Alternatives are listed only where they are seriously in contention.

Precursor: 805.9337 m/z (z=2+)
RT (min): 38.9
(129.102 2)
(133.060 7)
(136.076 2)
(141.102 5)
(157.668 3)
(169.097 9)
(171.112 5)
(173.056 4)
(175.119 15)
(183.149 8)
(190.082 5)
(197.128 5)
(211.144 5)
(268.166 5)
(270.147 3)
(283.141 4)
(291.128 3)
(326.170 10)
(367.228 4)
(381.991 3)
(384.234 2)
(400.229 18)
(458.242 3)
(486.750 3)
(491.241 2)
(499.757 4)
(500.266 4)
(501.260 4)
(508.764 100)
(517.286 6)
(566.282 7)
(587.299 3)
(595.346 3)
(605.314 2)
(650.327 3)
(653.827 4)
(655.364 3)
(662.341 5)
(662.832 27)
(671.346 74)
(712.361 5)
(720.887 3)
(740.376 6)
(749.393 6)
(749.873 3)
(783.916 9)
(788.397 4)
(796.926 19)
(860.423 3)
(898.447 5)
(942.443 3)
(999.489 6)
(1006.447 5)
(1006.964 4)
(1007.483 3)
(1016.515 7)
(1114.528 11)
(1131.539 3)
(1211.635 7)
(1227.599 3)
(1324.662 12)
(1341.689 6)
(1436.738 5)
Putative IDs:
1. IGVPLDTGTSNRPGAR (secure)
Chemical formula: C67H115N23O23; Precursor error: -0.5 ppm; Bonds covered: 9 of 15; From protein: Guanidino acid hydrolase, mitochondrial (AGMAT, Q9BSE5); Protein positions: 76-91; Termini: one end was not made by the enzyme; Stretches of unproven order: G8-R12, P13-A15
Matched peaks: y1 175.119, y4 400.229, y9++ 458.242, y10 1016.515, y10++ 508.764, y11 1131.539, y11++ 566.282, y13 1341.689, y13++ 671.346, y14++ 720.887, y15++ 749.393, b2 171.112, b4 367.228, b6 595.346, b12 1211.635, b15 1436.738, y7-NH3 740.376, y9-NH3 898.447, y10-NH3 999.489, y10-H2O++ 499.757, y11-NH3 1114.528, y12-NH3 1227.599, y13-NH3 1324.662, y13-H2O++ 662.341, y13-NH3++ 662.832, y14-NH3++ 712.361, p-H2O++ 796.926, internal PL-CO 183.149, internal VP 197.128, internal PL 211.144, internal PLD 326.170

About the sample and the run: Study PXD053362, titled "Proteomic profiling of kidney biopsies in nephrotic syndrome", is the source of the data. This one is from Homo sapiens. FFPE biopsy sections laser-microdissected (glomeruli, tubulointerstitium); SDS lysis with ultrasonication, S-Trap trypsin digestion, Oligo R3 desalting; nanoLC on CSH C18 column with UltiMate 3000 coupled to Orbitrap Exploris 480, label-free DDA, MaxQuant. Conditions of this sample: material: laser-microdissected kidney biopsy tissue (FFPE); clinical group: idiopathic nephrotic syndrome. enzyme=trypsin. Measured on Orbitrap Exploris 480 (HCD).